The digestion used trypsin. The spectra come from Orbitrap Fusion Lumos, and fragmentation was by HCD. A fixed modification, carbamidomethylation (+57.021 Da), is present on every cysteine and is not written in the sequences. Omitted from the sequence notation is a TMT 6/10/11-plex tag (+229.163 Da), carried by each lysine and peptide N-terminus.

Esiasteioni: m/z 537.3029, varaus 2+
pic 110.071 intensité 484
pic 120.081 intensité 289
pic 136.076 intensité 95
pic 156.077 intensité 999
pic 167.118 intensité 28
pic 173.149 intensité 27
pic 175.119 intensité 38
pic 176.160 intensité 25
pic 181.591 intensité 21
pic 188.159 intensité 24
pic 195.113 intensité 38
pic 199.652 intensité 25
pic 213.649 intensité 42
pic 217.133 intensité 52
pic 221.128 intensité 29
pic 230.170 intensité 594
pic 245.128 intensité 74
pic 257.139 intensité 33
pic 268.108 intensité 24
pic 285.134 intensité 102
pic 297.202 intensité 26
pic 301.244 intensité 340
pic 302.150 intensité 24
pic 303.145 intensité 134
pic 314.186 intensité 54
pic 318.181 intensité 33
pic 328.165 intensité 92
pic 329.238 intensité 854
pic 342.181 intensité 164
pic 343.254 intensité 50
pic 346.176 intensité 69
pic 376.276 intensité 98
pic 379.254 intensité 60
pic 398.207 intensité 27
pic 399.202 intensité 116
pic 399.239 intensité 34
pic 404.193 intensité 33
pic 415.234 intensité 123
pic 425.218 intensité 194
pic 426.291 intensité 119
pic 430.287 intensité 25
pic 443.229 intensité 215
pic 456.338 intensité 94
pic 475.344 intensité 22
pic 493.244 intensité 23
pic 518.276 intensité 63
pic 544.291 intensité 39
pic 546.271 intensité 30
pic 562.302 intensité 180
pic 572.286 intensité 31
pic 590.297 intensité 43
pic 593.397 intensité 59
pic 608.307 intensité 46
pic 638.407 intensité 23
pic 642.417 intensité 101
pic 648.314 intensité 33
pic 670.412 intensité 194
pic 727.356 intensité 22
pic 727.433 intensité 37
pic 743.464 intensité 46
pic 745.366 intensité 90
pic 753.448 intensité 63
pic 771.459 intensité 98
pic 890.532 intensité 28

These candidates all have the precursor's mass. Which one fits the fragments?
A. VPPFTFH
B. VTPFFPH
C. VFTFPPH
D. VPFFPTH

Option A, VPPFTFH.

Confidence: 0.95
Marked peaks: 156.077 is y1, 329.238 is b1, 230.170 is cleaved tag, 110.071 is immonium H, 301.244 is a1, 120.081 is immonium F, 443.229 is internal PPFT, 670.412 is b4, 342.181 is internal PPF, 303.145 is y2, 426.291 is b2, 285.134 is y2-H2O, 642.417 is a4, 771.459 is b5, 328.165 is internal PFT-H2O, 745.366 is y6, 245.128 is internal PF, 346.176 is internal PFT, 753.448 is b5-H2O, 217.133 is internal PF-CO, 743.464 is a5, 590.297 is internal PPFTF, 195.113 is internal PP, 648.314 is y5, 404.193 is y3, 167.118 is internal PP-CO, 493.244 is internal PFTF, 727.356 is y6-H2O